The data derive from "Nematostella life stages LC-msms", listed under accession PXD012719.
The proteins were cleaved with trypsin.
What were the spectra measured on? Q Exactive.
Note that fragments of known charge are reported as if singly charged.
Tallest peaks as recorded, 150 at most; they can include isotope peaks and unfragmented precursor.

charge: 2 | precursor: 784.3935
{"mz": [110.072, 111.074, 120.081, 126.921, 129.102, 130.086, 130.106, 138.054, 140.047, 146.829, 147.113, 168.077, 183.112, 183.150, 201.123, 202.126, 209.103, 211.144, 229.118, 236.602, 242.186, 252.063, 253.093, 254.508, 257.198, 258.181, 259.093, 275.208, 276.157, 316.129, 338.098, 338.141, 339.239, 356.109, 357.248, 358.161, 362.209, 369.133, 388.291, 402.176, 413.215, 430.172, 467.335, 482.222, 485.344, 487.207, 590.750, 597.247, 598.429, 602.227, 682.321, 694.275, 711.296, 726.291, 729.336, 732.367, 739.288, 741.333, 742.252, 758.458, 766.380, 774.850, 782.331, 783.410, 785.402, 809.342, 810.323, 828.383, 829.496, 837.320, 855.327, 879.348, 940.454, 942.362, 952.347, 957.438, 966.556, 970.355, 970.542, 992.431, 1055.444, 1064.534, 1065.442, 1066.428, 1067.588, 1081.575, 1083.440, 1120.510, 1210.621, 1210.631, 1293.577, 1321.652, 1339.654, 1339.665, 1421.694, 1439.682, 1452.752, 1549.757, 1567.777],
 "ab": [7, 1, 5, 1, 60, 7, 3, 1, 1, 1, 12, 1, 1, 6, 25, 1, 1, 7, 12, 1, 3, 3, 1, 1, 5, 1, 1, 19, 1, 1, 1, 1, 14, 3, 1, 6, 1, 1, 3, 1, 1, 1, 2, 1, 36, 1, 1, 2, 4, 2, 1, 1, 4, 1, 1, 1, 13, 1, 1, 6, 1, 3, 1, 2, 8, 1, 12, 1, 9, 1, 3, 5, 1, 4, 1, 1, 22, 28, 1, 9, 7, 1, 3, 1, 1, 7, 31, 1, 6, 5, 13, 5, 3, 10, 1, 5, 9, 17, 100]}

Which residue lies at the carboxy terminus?
Lysine, written K.

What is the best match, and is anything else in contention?
DLEEDHAC(+57.02)IPLKK
Confidence: 0.99

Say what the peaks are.
147.113 y_1, 275.208 y_2, 388.291 y_3, 485.344 y_4, 598.429 y_5, 758.458 y_6, 829.496 y_7, 966.556 y_8, 1081.575 y_9, 1210.621 y_10, 1339.665 y_11, 1452.752 y_12, 229.118 b_2, 358.161 b_3, 487.207 b_4, 602.227 b_5, 739.288 b_6, 810.323 b_7, 970.355 b_8, 1083.440 b_9, 590.750 b_10 2+, 1293.577 b_11, 129.102 y_1-H2O, 130.086 y_1-NH3, 257.198 y_2-H2O, 258.181 y_2-NH3, 467.335 y_4-H2O, 1321.652 y_11-H2O, 952.347 b_8-H2O, 201.123 a_2, 711.296 a_6, 782.331 a_7, 942.362 a_8, 1055.444 a_9, 1567.777 parent, 183.150 IP-CO internal, 209.103 HA internal, 211.144 IP internal, 242.186 LK internal, 253.093 DH internal, 259.093 EE internal, 339.239 PLK internal, 369.133 HAC(+57.02) internal, 110.072 imm. H, 111.074 imm. H isotope, 130.106 y_1-H2O isotope, 202.126 a_2 isotope